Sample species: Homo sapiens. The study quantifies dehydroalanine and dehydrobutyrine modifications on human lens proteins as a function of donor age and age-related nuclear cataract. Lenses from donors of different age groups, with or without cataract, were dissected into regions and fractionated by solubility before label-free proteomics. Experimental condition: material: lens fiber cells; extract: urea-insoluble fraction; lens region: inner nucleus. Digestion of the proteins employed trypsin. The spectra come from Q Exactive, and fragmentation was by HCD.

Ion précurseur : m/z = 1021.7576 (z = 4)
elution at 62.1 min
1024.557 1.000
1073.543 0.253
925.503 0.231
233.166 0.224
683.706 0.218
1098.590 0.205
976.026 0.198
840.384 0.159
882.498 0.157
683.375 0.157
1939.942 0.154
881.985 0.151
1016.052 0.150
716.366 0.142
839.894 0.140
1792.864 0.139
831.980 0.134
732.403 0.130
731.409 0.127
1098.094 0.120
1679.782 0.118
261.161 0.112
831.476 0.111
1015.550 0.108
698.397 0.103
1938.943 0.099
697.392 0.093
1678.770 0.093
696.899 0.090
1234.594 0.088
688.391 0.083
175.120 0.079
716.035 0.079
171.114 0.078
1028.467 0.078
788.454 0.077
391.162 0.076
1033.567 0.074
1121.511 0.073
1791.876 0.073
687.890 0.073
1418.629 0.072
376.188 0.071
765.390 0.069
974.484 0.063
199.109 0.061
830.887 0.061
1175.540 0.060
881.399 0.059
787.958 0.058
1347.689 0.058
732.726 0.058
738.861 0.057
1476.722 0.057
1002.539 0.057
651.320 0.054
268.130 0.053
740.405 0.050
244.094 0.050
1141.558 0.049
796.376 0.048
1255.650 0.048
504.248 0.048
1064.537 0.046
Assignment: LFDQFFGEHLLESDLFPTSTSLSPFYLRPPS[+79.9663]FLR
ID confidence: 85%
Modifications: phosphorylation on S31
Elemental formula: C191H276N43O55P
Theoretical neutral mass: 4082.9860 Da
Precursor error: +3.8 ppm
Matched intensity: 74%
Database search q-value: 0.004
Species: Homo sapiens
Neutral mass: 4083.001 Da
Peak annotations:
175.120	y1+
796.376	y6+
974.484	y16++
1073.543	y18++
716.035	y18+++
261.161	b2+
376.188	b3+
504.248	b4+
651.320	b5+
1121.511	b9+
1234.594	b10+
1347.689	b11+
1476.722	b12+
738.861	b12++
1678.770	b14+
839.894	b14++
1791.876	b15+
1938.943	b16+
698.397	y6-H3PO4+
687.890	y11-H3PO4++
731.409	y12-H3PO4++
787.958	y13-H3PO4++
831.476	y14-H3PO4++
881.985	y15-H3PO4++
925.503	y16-H3PO4++
976.026	y17-H3PO4++
1024.557	y18-H3PO4++
1064.537	y18-H2O++
1098.094	y19-H3PO4++
1255.650	y22-H3PO4++
830.887	b14-H2O++
233.166	a2+
171.114	internal-PT-CO
199.109	internal-PT
244.094	internal-DQ
391.162	internal-FDQ
688.391	y11-H3PO4++ M+1
716.366	y18+++ M+1
788.454	y13-H3PO4++ M+1
831.980	y14-H3PO4++ M+1
1098.590	y19-H3PO4++ M+1
1679.782	b14+ M+1
1792.864	b15+ M+1
1939.942	b16+ M+1